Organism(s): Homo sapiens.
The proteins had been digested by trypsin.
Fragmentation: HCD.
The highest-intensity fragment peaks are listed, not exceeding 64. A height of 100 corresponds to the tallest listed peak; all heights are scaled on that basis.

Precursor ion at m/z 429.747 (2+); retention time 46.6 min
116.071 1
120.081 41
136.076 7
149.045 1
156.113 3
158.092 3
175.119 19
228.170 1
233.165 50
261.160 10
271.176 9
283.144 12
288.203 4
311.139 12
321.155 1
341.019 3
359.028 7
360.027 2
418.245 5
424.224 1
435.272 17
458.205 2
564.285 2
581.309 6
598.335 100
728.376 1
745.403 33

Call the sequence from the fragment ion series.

Converting the precursor at m/z 429.747 (2+) to neutral mass gives 857.479 Da.

y series, read from the C-terminus, beginning at water plus a proton (19.018):
y1 175.119: +156.101 = R
y2 288.203: +113.084 = L/I
y3 435.272: +147.069 = F
y4 598.335: +163.063 = Y
y5 745.403: +147.068 = F
Last y ion to MH+: 113.08 = L/I

b ions, from the N-terminus, starting at a proton (1.007):
b2 261.160: +260.153 = tentatively F + L/I, order unknown
b3 424.224: +163.064 = Y
From the end of the b ladder to the whole peptide (MH+, less water): 416.25 = a stretch of undetermined residues

IFYFLR, calculated mass 857.480 Da, is the peptide that was matched. Telling L from I takes more than these masses.

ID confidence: almost certain
Marked peaks: 120.081 is immonium F; 136.076 is immonium Y; 158.092 is y1-NH3; 175.119 is y1; 233.165 is a2; 261.160 is b2; 271.176 is y2-NH3; 283.144 is internal-FY-CO; 288.203 is y2; 311.139 is internal-FY; 418.245 is y3-NH3; 424.224 is b3; 435.272 is y3; 458.205 is internal-FYF; 581.309 is y4-NH3; 598.335 is y4; 728.376 is y5-NH3; 745.403 is y5